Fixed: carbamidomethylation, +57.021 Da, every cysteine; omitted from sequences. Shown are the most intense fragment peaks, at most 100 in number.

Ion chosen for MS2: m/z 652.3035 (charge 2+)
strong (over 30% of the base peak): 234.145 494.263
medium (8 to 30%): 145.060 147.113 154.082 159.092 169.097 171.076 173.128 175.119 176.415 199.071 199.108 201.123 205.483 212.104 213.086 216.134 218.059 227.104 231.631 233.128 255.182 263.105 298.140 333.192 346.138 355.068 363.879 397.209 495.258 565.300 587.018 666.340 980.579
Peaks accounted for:
ion	m/z
b2	145.060
y1	147.113
y2-H2O	216.134
y2	234.145
y3	397.209
y4	494.263
y5	565.300
y6	666.340
Interpretation: SGCGLYTAPYSK
How sure: high, 99%
Runners-up: nothing close
Monoisotopic mass: 1302.5914 Da; Intensity explained: 39%; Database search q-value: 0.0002; Source protein: Protein phosphatase PP2A regulatory subunit A (MMYC01_209882, A0A175VQ45); Species: Madurella mycetomatis; Measured neutral mass: 1302.592 Da; Termini: one end was not made by the enzyme

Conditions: Sample species: Madurella mycetomatis. The proteins underwent trypsin digestion. The mass spectrometer used was Q Exactive, with HCD as the fragmentation method.